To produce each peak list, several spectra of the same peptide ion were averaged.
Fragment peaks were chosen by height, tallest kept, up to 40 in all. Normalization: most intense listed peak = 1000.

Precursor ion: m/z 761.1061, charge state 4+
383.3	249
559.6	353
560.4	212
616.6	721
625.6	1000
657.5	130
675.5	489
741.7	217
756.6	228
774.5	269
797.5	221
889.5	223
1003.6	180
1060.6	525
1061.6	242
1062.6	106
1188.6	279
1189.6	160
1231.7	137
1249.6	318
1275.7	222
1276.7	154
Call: HNIDFVAHDSLPYADASGAGNDVYEHVK
Probability correct: 90%
Lower-ranked matches: none in contention
Modifications: none
Matched intensity: 72%
Bond coverage: 10 of 27
Fragment ions:
  625.6 b11^2+
  1060.6 y9
  675.5 y5
  1249.6 b11
  1188.6 y11
  774.5 y6
  383.3 y3
  1061.6 y9 isotope
  889.5 y7
  1275.7 y12
  797.5 b7
  1003.6 y8
  1189.6 y11 isotope
  1276.7 y12 isotope
  1231.7 b11-H2O
  657.5 y5-H2O

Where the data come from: Sample source (organism): Zea mays. Peptide fragmentation: HCD. The fragment scans are low resolution (about ±0.5 m/z).